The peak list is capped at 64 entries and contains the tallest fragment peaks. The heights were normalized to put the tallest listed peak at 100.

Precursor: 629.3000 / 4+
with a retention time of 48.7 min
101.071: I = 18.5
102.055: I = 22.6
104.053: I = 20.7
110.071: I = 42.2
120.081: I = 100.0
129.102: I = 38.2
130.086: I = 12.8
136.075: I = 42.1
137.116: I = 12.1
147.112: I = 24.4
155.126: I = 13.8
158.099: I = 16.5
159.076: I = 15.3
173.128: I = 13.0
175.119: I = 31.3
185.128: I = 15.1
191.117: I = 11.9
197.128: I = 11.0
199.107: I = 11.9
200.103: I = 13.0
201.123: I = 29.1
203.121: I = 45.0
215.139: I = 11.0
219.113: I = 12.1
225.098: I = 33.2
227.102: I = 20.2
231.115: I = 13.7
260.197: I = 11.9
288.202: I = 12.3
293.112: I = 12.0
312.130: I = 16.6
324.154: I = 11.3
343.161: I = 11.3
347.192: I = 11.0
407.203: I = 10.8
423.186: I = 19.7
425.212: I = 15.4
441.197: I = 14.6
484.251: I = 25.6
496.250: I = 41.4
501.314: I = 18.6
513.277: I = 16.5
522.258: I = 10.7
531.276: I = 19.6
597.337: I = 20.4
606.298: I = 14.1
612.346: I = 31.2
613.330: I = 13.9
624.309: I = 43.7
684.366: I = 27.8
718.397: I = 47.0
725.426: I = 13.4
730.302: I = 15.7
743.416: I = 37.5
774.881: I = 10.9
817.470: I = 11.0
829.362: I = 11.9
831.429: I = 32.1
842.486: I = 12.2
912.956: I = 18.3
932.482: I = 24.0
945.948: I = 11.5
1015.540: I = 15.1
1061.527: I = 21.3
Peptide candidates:
- SHSLAQPPEFDSGVETFSIHAEK via the M+1 peak - 0.90
Monoisotopic mass: 2512.1870 Da
From protein: Tight junction protein 1 (TJP1, Q07157)
Residues: 1577-1599
Neutral mass: 2513.171 Da (M+1 peak)
Residues whose order the peaks leave open: S1-H2, P7-V14, A21-E22
Assigned peaks:
120.081  imm F
624.309  b6
110.071  imm H
496.250  b5
129.102  y1-H2O
225.098  b2
831.429  y7
201.123  SL internal
684.366  y6
484.251  y4
147.112  y1
932.482  y8
102.055  imm E
1061.527  y9
597.337  y5
227.102  PE internal
101.071  imm Q
312.130  b3
425.212  b4
185.128  LA internal
606.298  b6-H2O
200.103  AQ internal
173.128  SL-CO internal
130.086  y1-NH3
199.107  PE-CO internal
324.154  PPE internal
347.192  y3
407.203  b4-H2O
522.258  y9-H2O^2

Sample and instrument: The sample originates from Homo sapiens. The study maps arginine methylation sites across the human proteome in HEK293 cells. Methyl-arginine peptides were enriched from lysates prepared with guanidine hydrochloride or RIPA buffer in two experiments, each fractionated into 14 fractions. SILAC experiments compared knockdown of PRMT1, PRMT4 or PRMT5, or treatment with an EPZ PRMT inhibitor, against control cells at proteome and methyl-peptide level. The protease used was trypsin. Fragmentation = HCD.